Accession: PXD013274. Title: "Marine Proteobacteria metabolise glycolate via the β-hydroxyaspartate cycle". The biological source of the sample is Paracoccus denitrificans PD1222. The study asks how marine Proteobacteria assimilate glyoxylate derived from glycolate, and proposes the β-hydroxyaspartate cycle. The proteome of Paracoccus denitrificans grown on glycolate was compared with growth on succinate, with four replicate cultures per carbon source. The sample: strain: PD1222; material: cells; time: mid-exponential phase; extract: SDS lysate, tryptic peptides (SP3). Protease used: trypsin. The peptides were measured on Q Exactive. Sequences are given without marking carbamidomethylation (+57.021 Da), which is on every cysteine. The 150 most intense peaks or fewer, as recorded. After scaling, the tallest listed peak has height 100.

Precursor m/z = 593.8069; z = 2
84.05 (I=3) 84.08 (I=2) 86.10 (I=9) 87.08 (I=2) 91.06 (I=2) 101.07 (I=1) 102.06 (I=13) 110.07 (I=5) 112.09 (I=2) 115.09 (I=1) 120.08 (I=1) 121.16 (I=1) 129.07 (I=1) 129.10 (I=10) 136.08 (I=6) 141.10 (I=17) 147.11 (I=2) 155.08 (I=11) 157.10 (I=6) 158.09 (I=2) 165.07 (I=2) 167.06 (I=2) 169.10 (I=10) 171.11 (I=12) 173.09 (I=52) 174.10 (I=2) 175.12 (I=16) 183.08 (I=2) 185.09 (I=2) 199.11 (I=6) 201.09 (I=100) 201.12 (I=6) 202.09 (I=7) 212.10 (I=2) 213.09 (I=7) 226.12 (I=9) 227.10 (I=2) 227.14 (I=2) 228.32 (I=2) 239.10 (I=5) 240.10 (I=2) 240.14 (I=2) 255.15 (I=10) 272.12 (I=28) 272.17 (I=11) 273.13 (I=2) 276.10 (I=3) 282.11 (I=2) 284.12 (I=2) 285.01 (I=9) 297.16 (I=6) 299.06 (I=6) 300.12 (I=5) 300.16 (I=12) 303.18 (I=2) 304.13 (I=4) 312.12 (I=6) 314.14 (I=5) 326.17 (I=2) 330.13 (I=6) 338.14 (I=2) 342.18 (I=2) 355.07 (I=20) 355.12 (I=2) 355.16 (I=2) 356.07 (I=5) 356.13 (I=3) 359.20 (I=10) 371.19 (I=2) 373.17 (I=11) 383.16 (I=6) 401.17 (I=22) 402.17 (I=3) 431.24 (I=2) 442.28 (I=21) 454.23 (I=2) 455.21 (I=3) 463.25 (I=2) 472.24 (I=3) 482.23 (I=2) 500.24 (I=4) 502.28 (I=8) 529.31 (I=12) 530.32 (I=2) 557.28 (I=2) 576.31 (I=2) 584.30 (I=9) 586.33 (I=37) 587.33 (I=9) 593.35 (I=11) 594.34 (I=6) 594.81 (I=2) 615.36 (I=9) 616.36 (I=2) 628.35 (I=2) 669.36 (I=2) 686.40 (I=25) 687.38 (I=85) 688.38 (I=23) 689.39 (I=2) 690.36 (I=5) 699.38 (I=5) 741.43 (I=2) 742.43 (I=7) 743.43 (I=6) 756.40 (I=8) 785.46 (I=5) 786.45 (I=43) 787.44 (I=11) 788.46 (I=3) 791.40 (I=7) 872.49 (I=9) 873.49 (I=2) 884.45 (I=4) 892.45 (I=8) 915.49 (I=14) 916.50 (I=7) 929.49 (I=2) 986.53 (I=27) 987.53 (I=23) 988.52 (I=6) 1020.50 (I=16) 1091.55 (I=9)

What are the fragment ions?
[(175.12, "y1 +R"), (272.17, "y2 +P"), (359.20, "y3 +S"), (529.31, "y5 +GL"), (586.33, "y6 +G"), (687.38, "y7 +T"), (786.45, "y8 +V"), (915.49, "y9 +E"), (986.53, "y10 +A"), (201.09, "b2 +AE"), (272.12, "b3 +A"), (401.17, "b4 +E"), (500.24, "b5 +V"), (158.09, "y1-17"), (255.15, "y2-17"), (342.18, "y3-17"), (669.36, "y7-18"), (183.08, "b2-18"), (383.16, "b4-18"), (482.23, "b5-18"), (173.09, "a2"), (373.17, "a4"), (472.24, "a5"), (157.10, "SP-28 internal"), (171.11, "GL internal"), (185.09, "SP internal"), (201.12, "VT internal"), (300.16, "AEV internal"), (312.12, "EAE-18 internal"), (330.13, "EAE internal"), (84.05, "Imm-E-18"), (86.10, "Imm-L/I"), (102.06, "Imm-E"), (112.09, "Imm-R-17"), (174.10, "a2 13C"), (202.09, "b2 13C"), (273.13, "b3 13C"), (402.17, "b4 13C"), (530.32, "y5 13C"), (587.33, "y6 13C"), (688.38, "y7 13C"), (916.50, "y9 13C"), (987.53, "y10 13C")]

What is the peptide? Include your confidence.
AEAEVTGGLSPR
Certainty: 99%

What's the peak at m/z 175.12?
m/z 175.12 is assigned as y1, that is, the last residue (R), charge 1+.

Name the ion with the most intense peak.
m/z: 201.09 | Ion: b2 | Description: the first 2 residues (AE), charge 1+

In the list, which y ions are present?
y1, y2, y3, y5, y6, y7, y8, y9 and y10.

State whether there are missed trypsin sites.
Zero missed sites.